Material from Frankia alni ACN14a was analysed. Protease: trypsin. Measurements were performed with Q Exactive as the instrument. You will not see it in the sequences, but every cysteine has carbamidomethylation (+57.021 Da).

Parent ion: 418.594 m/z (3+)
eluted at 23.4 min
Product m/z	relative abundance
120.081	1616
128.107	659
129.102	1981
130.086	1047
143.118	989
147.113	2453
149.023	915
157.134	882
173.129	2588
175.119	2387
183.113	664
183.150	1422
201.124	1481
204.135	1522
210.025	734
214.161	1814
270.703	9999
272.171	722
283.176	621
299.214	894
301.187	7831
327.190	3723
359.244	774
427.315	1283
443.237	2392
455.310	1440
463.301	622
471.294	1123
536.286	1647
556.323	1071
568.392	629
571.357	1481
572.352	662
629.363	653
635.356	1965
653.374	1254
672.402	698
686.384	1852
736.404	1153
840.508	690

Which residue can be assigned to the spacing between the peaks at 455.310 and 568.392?
The separation is 113.082, consistent with leucine or isoleucine (L/I) at residue mass 113.084.

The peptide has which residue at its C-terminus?
Lysine, K.

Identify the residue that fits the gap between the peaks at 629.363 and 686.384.
The observed gap, 57.021, agrees with the residue mass of glycine (G), 57.021.

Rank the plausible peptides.
RKGLLGGTGLPGK
Match probability: 99%

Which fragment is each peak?
147.113 is y1, 204.135 is y2, 301.187 is y3, 471.294 is y5, 629.363 is y7, 686.384 is y8, 455.310 is b4, 568.392 is b5, 840.508 is b9, 129.102 is y1-H2O, 130.086 is y1-NH3, 283.176 is y3-H2O, 427.315 is a4

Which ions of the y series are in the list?
y1, y2, y3, y5, y7 and y8.

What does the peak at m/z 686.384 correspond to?
m/z 686.384, ion y8, the last 8 residues (GGTGLPGK), charge 1+.

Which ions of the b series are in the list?
b4, b5 and b9.

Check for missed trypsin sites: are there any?
Total missed: 2 (after R1 and K2).